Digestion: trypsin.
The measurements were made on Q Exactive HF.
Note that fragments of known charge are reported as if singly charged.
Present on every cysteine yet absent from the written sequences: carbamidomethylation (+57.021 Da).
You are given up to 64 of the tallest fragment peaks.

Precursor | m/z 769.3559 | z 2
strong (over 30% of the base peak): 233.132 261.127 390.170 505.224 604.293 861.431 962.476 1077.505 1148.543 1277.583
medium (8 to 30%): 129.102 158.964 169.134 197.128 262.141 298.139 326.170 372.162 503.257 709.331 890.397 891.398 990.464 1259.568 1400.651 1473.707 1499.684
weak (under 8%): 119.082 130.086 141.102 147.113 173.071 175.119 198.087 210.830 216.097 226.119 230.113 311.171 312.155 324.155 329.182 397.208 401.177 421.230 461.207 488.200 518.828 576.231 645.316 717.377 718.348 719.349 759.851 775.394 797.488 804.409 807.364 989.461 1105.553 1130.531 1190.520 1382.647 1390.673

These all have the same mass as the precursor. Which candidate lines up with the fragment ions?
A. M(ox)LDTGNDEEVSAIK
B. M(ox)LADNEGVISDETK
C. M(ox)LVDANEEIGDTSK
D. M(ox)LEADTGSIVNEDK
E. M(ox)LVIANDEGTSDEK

Final answer: D, M(ox)LEADTGSIVNEDK.

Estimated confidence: very strong
Ion assignments: 233.132 [a2], 1148.543 [y11], 390.170 [b3], 261.127 [b2], 1277.583 [y12], 1077.505 [y10], 505.224 [y4], 604.293 [y5], 962.476 [y9], 861.431 [y8], 326.170 [b3-CH4SO], 197.128 [b2-CH4SO], 372.162 [b3-H2O], 262.141 [y2], 129.102 [y1-H2O], 717.377 [y6], 488.200 [y4-NH3], 147.113 [y1], 804.409 [y7], 1390.673 [y13], 1130.531 [y11-H2O], 461.207 [b4], 576.231 [b5], 397.208 [b4-CH4SO], 130.086 [y1-NH3]